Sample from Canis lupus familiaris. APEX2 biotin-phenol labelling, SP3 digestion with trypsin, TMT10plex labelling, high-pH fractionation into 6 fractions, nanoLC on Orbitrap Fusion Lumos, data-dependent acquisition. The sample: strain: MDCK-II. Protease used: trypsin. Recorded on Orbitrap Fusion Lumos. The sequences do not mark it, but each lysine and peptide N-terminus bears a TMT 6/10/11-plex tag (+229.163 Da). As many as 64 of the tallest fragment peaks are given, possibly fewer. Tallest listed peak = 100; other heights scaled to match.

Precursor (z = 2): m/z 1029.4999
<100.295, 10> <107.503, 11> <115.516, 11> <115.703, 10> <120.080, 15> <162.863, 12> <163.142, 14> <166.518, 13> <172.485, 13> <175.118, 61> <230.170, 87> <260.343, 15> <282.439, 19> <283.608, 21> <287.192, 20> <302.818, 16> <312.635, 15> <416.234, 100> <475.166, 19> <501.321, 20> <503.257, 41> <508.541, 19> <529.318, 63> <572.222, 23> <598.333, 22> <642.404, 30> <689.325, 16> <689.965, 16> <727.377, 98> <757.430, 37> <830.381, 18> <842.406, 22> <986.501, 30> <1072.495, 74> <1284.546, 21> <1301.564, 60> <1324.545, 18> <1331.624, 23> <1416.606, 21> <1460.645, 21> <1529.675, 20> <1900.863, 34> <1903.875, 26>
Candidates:
1. GEIIDNDTEDEFYLR (prob. 99%)
Formula: C87[13C]4H137N20[15N]O33
Theoretical neutral mass: 2056.9792 Da
Mass error: +2.9 ppm
Intensity explained: 65%
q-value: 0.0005
Protein match: Beta-catenin-like protein 1 (CTNNBL1, A0A8C0T1J8)
Location: 497-511
Protein's organism: Canis lupus
Precursor neutral mass: 2056.985 Da
Residues the ladder does not order: N6-D7, T8-E9, F12-L14
Fragment assignments: imm. F (120.08) | y1 (175.12) | cleaved tag (230.17) | b1 (287.19) | b2 (416.23) | int TEDE (475.17) | a3 (501.32) | b3 (529.32) | y4 (598.33) | b4 (642.40) | y5 (727.38) | b5 (757.43) | y6 (842.41) | b7 (986.50) | y8 (1072.50) | y10-NH3 (1284.55) | y10 (1301.56) | b10 (1331.62) | y12 (1529.68)